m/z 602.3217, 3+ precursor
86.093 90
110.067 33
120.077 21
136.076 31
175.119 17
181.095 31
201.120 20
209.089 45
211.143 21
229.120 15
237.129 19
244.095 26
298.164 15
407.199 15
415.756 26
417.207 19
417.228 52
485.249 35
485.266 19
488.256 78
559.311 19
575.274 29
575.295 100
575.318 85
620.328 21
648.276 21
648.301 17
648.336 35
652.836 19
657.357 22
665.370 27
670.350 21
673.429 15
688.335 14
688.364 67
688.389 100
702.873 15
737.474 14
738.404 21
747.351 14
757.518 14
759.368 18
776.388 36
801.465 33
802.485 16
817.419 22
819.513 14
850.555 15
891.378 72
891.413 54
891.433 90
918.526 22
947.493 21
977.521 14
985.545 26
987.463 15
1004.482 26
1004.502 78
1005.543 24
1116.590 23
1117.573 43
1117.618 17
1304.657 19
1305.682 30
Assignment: HVTFYQDLILSAGQGR
Assignment confidence: very strong
PTMs: none; Elemental formula: C81H125N23O24; Calculated monoisotopic mass: 1803.9268 Da; Precursor mass error: +9.1 ppm; Share of listed intensity explained: 31%; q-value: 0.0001; Protein's organism: Homo sapiens; Observed mass: 1803.943 Da; Order not fixed by the main ion series: H1-F4, G13-G15
Matched peaks:
  110.07 b2-H2O++
  136.08 Imm-Y
  175.12 y1
  417.23 y4
  485.25 b4
  488.26 y5
  575.30 y6
  648.30 b5
  688.36 y7
  776.39 b6
  801.47 y8
  891.41 b7
  987.46 b8-NH3
  1004.48 b8
  1117.57 b9

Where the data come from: The material is from Homo sapiens. The sample: strain: 414C2 induced pluripotent stem cell line; material: cells. Peptides were generated by digestion with trypsin. The instrument used was TripleTOF 5600.